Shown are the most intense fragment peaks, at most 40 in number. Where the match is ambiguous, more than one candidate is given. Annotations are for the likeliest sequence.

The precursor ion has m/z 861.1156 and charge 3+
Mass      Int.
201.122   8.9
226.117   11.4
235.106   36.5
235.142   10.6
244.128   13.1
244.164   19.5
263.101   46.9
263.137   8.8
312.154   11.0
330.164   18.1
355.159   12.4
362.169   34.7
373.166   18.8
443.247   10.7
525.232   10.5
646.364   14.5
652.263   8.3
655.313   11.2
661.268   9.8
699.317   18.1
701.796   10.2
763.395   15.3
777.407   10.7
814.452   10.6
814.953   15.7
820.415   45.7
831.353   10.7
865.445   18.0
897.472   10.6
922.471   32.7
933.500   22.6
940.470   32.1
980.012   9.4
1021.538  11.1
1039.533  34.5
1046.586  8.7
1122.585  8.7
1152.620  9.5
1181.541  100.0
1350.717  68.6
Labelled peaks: 244.16 y2; 763.40 y7; 820.42 y8; 933.50 y9; 1046.59 y10; 814.45 y15++; 263.10 b2; 362.17 b3; 525.23 b4; 235.11 a2; 814.95 y15++ isotope
Suggested sequence: DFVYVSQDPKDQLLLGPTYGTPK (good, 90%)
Mods: none
Intensity explained: 33%
Backbone bonds with an ion: 9 of 22
From protein: Trifunctional enzyme subunit beta, mitochondrial (HADHB, A0A671VLM2)
Location: 348-370
Observed mass: 2580.325 Da
Residues the ladder does not order: D1-F2, V5-D8, P9-L13, P17-T21, P22-K23

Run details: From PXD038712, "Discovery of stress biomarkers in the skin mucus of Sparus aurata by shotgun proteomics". Sample origin: Sparus aurata. Recorded for this sample: material: skin mucus; treatment: hypoxia. Digest: trypsin. MS instrument: Q Exactive.